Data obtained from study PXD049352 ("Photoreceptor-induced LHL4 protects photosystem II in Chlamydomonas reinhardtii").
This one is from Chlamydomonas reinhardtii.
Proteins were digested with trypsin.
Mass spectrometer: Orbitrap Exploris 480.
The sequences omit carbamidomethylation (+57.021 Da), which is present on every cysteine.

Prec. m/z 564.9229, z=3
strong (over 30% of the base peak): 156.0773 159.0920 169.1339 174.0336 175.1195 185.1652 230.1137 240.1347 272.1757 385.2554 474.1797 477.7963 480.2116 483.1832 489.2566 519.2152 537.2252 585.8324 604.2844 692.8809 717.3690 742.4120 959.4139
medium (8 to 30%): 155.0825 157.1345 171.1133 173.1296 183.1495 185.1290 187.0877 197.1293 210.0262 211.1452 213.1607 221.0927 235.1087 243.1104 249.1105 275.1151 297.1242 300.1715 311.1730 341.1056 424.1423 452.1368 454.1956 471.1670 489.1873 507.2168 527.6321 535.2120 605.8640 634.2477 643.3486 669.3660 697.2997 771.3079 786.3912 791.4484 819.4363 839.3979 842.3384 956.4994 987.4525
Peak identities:
156.08 y1
159.09 imm(W)
272.18 a2
519.22 y4
243.11 y2
300.17 b2
771.31 y6
634.25 y5
842.34 y7
697.30 y12++
Top candidate: IWYGLAM[Oxidation]AHDFESH
Confidence: 0.80
Other contenders: none close